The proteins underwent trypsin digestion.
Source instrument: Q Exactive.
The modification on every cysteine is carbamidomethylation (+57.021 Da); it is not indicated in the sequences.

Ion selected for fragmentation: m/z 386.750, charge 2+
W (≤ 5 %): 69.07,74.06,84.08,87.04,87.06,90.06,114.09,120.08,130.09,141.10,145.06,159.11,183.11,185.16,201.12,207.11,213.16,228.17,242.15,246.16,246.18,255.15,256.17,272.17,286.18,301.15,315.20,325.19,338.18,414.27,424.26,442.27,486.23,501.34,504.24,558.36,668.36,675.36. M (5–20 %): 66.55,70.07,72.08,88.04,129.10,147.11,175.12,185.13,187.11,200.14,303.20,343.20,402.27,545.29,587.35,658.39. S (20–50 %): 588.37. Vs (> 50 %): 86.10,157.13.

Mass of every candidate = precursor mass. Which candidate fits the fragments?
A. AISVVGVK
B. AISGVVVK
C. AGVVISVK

A, that is, AISVVGVK. The b and y ion matches total 7 for A, 5 for B and 2 for C.

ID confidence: 99%
Marked peaks:
72.08	imm V
84.08	imm K-NH3
86.10	imm L/I
129.10	y1-H2O+
130.09	y1-NH3+
147.11	y1+
157.13	a2+
159.11	internal SV-CO
183.11	internal IS-H2O
185.13	b2+
187.11	internal SV
201.12	internal IS
228.17	y2-H2O+
246.18	y2+
256.17	internal VVG
286.18	y3-NH3+
303.20	y3+
343.20	internal SVVG
402.27	y4+
501.34	y5+
588.37	y6+